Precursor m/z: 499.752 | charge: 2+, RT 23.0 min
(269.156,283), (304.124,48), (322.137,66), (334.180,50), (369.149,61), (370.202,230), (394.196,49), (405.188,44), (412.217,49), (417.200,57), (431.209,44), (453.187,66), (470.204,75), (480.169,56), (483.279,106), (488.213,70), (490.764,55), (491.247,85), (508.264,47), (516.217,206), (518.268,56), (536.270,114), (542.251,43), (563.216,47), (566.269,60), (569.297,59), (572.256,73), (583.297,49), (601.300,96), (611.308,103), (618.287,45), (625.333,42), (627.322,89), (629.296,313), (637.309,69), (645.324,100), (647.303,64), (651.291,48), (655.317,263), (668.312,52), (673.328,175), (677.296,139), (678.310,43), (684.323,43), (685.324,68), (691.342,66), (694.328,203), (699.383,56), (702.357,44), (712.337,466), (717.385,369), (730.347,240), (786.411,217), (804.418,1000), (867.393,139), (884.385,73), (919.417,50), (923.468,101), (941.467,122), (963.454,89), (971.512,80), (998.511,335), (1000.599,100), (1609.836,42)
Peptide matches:
- GHSSFITHL [99%]
Modified residues: none
Molecular formula: C45H67N13O13
Backbone bonds with an ion: 8 of 8
Neutral mass: 997.489 Da
Fragment annotation:
804.418,y7
712.337,b7-H2O
717.385,y6
629.296,b6
269.156,y2
730.347,b7
370.202,y3
786.411,y7-H2O
516.217,b5
867.393,b8
941.467,y8
483.279,y4
923.468,y8-H2O
601.300,a6
491.247,precursor-NH3^2
488.213,a5
322.137,int. SSF
369.149,b4
699.383,y6-H2O
304.124,int. SSF-H2O
702.357,a7

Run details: Taxonomy: Homo sapiens. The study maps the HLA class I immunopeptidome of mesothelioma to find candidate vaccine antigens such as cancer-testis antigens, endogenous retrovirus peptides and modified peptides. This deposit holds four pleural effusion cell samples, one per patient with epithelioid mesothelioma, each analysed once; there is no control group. Conditions of this sample: material: pleural effusion cells; clinical group: epithelioid malignant pleural mesothelioma; extract: HLA class I peptides (W6/32 immunoprecipitation). The peptides were not produced by a protease digestion step. Data acquired on Bruker Daltonics timsTOF series.